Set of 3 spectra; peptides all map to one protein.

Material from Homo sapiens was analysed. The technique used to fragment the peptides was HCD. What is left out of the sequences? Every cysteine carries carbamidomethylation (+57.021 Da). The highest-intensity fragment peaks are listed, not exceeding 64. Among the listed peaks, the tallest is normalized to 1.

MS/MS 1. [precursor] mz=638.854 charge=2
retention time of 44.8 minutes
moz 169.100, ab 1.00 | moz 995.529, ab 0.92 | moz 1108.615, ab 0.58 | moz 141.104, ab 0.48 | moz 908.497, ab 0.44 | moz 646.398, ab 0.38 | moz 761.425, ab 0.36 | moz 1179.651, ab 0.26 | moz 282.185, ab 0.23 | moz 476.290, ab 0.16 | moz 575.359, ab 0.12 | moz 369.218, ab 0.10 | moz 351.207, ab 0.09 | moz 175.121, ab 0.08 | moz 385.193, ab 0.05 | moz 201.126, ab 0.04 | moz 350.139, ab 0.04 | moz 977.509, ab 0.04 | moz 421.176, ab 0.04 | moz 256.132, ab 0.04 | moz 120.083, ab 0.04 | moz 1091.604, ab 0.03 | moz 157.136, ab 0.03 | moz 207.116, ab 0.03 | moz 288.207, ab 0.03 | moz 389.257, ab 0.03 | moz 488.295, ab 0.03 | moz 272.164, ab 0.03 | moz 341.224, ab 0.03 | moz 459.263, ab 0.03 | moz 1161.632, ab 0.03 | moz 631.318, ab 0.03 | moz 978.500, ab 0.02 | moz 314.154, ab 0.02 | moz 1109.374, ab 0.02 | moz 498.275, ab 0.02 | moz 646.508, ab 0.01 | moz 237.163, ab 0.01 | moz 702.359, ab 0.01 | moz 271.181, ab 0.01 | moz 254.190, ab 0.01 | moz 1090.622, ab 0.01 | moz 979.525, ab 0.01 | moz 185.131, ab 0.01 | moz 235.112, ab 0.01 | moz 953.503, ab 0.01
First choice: PALSFDAVSTLR 99%
Fragment matches: {"120.083": "imm(F)", "141.104": "a2", "157.136": "internal-AL-CO", "169.100": "b2", "175.121": "y1", "185.131": "internal-AL", "201.126": "internal-LS", "207.116": "internal-SF-CO", "235.112": "internal-SF", "254.190": "a3", "271.181": "y2-NH3", "272.164": "internal-ALS", "282.185": "b3", "288.207": "y2", "341.224": "a4", "350.139": "internal-SFD", "351.207": "b4-H2O", "369.218": "b4", "389.257": "y3", "421.176": "internal-SFDA", "459.263": "y4-NH3", "476.290": "y4", "498.275": "b5-H2O", "575.359": "y5", "631.318": "b6", "646.398": "y6", "702.359": "b7", "761.425": "y7", "908.497": "y8", "978.500": "y9-NH3", "995.529": "y9", "1108.615": "y10", "1161.632": "y11-H2O", "1179.651": "y11"}

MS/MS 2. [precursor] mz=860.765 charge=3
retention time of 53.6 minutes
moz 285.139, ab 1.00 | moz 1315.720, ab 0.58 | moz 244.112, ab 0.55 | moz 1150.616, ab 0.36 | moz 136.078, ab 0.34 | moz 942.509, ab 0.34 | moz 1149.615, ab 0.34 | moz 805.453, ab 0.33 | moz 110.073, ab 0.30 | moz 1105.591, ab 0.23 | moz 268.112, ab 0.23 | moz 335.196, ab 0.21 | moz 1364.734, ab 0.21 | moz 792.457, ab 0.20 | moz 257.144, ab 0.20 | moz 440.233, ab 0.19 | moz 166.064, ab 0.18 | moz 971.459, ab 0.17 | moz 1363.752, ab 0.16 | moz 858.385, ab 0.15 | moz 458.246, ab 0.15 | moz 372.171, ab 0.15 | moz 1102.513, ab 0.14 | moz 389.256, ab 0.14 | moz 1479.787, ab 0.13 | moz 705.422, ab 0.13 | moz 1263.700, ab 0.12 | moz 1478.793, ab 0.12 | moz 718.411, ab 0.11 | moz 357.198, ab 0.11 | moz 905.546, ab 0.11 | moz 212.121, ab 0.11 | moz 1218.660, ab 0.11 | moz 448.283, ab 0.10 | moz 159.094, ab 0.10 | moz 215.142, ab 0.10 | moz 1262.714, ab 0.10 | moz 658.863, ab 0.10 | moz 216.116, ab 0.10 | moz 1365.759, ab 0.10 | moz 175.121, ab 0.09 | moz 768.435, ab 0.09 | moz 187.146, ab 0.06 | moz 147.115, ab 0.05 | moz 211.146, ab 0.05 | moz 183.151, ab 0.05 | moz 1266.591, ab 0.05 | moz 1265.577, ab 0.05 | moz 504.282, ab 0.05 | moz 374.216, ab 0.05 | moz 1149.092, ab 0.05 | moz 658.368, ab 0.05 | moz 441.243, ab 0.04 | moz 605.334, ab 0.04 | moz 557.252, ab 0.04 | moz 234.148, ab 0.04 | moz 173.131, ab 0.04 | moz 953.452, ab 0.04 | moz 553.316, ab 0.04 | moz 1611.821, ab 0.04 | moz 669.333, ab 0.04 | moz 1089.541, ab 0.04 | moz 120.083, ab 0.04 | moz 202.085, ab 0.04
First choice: FHSANTEALMYPLYHSLTDLTR 99%
Fragment matches: {"110.073": "imm(H)", "120.083": "imm(F)", "136.078": "imm(Y)", "175.121": "y1", "183.151": "internal-PL-CO", "187.146": "internal-LT-CO", "211.146": "internal-PL", "215.142": "internal-LT", "257.144": "a2", "285.139": "b2", "372.171": "b3", "389.256": "y3", "504.282": "y4", "557.252": "b5", "605.334": "y5", "658.368": "y11(2+)", "718.411": "y6", "805.453": "y7", "858.385": "b8", "942.509": "y8", "953.452": "b9-H2O", "971.459": "b9", "1102.513": "b10", "1105.591": "y9", "1218.660": "y10", "1265.577": "b11", "1315.720": "y11", "1478.793": "y12", "1479.787": "y12+i"}

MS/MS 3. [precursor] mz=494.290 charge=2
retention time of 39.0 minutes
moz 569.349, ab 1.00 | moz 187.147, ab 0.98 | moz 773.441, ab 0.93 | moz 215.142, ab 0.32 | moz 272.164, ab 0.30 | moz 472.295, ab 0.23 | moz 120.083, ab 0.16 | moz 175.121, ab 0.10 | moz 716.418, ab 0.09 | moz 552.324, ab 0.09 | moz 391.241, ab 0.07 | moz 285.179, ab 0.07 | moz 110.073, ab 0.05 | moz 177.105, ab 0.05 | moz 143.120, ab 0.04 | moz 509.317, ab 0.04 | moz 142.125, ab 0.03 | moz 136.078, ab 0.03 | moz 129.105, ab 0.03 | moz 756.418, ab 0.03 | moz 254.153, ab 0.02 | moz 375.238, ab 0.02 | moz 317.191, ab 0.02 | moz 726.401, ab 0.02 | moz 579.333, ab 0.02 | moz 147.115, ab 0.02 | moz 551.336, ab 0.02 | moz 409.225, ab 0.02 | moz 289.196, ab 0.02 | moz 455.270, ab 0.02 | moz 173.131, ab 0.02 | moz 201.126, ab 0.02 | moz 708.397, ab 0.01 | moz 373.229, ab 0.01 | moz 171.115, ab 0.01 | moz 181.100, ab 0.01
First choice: TLGFPPTVR 99%
Fragment matches: {"120.083": "imm(F)", "143.120": "internal-LG-CO", "171.115": "internal-LG", "173.131": "internal-TV-CO", "175.121": "y1", "187.147": "a2", "201.126": "internal-TV", "215.142": "b2", "254.153": "b3-H2O", "272.164": "b3", "285.179": "y5(2+)", "375.238": "y3", "455.270": "y4-NH3", "472.295": "y4", "551.336": "y5-H2O", "552.324": "y5-NH3", "569.349": "y5", "716.418": "y6", "756.418": "y7-NH3", "773.441": "y7"}

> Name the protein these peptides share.
Stromelysin-1 (MMP3, P08254).

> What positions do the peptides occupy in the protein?
FHSANTEALMYPLYHSLTDLTR (227-248), PALSFDAVSTLR (292-303), TLGFPPTVR (378-386).

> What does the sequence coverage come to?
Of 477 residues, they cover 43 (9%).